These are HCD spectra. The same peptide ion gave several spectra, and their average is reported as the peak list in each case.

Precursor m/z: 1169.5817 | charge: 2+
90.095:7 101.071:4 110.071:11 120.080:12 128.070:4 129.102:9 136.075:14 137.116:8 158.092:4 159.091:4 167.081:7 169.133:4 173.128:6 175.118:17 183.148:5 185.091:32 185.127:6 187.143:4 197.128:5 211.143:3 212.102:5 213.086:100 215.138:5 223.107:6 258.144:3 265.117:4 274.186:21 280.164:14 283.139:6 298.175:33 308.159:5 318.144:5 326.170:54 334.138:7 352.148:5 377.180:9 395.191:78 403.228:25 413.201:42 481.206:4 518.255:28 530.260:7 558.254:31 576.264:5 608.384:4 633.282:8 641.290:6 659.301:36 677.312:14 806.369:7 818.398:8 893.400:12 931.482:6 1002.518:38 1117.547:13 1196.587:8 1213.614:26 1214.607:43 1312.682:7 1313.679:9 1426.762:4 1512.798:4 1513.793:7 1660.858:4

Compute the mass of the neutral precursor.
Mass (neutral) 2337.149 Da, computed as (m/z − 1.00728) × 2.

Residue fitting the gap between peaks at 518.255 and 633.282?
Gap 115.027: aspartate (D), residue mass 115.027.

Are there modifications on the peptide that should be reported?
Yes, the peptide carries acetylation on Y5.

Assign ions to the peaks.
120.080: immonium F
136.075: immonium Y
158.092: y1-NH3
175.118: y1
258.144: a3
274.186: y2
283.139: internal PNA
403.228: y3
518.255: y4
633.282: y5
818.398: y7
931.482: y8
1002.518: y9
1196.587: y11-NH3
1213.614: y11
1312.682: y12
1313.679: y12 13C
1512.798: y14

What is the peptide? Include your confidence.
DGISY[Acetyl]TFSIVPNALGKDDEVR
Certainty: 99%

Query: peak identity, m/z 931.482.
Peak m/z 931.482 -> y8: the last 8 residues (LGKDDEVR), charge 1+.

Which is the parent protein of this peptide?
Formate acetyltransferase 1 (pflB, P09373), residues 662 to 682.